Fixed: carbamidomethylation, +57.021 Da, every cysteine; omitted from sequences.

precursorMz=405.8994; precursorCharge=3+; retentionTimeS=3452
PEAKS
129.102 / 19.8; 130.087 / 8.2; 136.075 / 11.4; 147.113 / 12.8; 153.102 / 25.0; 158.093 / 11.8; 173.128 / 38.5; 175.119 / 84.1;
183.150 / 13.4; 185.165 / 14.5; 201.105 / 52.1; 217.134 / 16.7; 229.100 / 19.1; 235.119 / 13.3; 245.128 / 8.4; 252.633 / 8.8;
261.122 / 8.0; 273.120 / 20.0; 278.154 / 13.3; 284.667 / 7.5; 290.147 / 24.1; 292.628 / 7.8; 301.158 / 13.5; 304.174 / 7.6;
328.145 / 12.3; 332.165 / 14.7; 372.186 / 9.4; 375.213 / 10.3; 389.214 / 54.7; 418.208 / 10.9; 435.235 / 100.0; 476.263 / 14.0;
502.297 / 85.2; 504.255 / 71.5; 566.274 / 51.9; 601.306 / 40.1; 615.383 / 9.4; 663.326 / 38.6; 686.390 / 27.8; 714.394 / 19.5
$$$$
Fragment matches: y1 (175.12) | y2 (290.15) | y3 (389.21) | y4 (502.30) | y5 (615.38) | b2 (304.17) | b3 (375.21) | b4 (504.26) | b4(2+) (252.63) | b5 (601.31) | b5(2+) (301.16) | b6 (714.39) | y1-NH3 (158.09) | y2-NH3 (273.12) | y3-NH3 (372.19) | a4 (476.26)
Proposed sequence: FRAEPILVDR 99%
Modifications: none; Protein: Thioredoxin reductase (trxB, Q1LQK6); Residues: 180-189; Species: Cupriavidus metallidurans; Stretches of unproven order: F1-R2

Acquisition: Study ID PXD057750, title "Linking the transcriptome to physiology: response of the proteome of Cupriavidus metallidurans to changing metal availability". Sample species: Cupriavidus metallidurans CH34. Recorded for this sample: medium: Tris-buffered mineral salt medium with sodium gluconate. The proteins underwent trypsin digestion. For these measurements the instrument was Orbitrap Exploris 480 and fragmentation was done by HCD.